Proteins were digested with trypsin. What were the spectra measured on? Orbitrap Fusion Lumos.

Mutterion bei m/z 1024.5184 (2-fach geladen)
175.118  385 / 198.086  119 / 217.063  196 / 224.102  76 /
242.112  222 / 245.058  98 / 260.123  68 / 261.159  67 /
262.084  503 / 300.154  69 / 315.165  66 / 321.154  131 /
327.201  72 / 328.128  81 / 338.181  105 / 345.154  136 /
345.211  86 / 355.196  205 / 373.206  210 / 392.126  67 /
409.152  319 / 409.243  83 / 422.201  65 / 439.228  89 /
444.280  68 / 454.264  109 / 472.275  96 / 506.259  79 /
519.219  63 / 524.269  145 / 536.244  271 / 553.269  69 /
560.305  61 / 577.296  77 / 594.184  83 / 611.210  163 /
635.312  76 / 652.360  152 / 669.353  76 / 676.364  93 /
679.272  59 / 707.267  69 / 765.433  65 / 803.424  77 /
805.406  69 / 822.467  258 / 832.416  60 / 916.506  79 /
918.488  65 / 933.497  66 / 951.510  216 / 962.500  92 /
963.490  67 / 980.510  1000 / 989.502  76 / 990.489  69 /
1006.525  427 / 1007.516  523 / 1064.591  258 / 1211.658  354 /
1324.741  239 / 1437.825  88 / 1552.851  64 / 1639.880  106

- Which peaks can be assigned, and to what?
    198.086 b2-CH4SO
  245.058 b2-NH3
  262.084 b2
  300.154 internal IEG
  345.154 b3-CH4SO
  392.126 b3-NH3
  409.152 b3
  409.243 y3
  506.259 y4-H2O
  524.269 y4
  594.184 b5-NH3
  611.210 b5
  652.360 y5
  707.267 b6-NH3
  822.467 y7
  933.497 y8-H2O
  951.510 y8
  1064.591 y9
  1211.658 y10
  1324.741 y11
  1437.825 y12
  1552.851 y13
  1639.880 y14

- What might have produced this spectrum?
  M[Oxidation]NFSDILFIEGLKDYVK
Estimated confidence: near certain

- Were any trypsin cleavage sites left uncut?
  1 (after K13).

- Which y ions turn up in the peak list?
  y3, y4, y5, y7, y8, y9, y10, y11, y12, y13 and y14.

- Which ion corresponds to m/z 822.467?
  mz=822.467; ion=y7; description=the last 7 residues (GLKDYVK), charge 1+

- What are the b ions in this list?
  b2, b3 and b5.